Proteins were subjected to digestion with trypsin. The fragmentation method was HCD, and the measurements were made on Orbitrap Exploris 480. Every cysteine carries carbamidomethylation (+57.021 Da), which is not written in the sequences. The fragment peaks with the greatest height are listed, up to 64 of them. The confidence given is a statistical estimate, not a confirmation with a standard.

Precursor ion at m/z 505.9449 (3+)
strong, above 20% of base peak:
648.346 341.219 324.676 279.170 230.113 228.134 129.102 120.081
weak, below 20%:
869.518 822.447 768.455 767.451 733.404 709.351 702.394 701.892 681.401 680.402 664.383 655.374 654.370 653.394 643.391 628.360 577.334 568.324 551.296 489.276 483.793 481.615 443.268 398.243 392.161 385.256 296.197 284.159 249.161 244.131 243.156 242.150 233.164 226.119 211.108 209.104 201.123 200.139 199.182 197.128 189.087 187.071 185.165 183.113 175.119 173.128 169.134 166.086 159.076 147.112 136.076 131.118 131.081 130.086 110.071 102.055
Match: IANVLEEVPQTFR
Confidence: probable
Mods: none
Elemental formula: C68H110N18O21
Mass error: +2.4 ppm
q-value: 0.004
Measured neutral mass: 1514.813 Da
Order not fixed by the main ion series: I1-V4, L5-V8, Q10-F12
Peak labels:
- Imm-E, 102.055
- Imm-F, 120.081
- y1, 175.119
- y5^2, 324.676
- b4, 398.243
- y4, 551.296
- y5, 648.346